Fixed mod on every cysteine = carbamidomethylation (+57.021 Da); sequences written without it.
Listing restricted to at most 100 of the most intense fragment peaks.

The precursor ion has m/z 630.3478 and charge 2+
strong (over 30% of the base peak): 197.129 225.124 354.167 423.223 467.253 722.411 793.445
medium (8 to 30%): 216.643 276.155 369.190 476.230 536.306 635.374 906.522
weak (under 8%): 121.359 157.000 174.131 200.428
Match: [-17.0265]-QIELASVLFEK (tentative); alternatively [-17.0265]-QIEIASVLFEK (tentative)
The I/L forms fit the peaks equally well.
Measured neutral mass: 1258.681 Da
Explained peaks (top candidate):
793.445 → y7
722.411 → y6
354.167 → b3
423.223 → y3
197.129 → a2
225.124 → b2
467.253 → b4
536.306 → y4
906.522 → y8
276.155 → y2
635.374 → y5

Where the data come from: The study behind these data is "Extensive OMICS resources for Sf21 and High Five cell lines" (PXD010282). Species listed for the study: Spodoptera frugiperda and Trichoplusia ni. Proteins were subjected to digestion with trypsin. Fragment peaks have been charge-reduced to 1+ wherever their charge could be determined.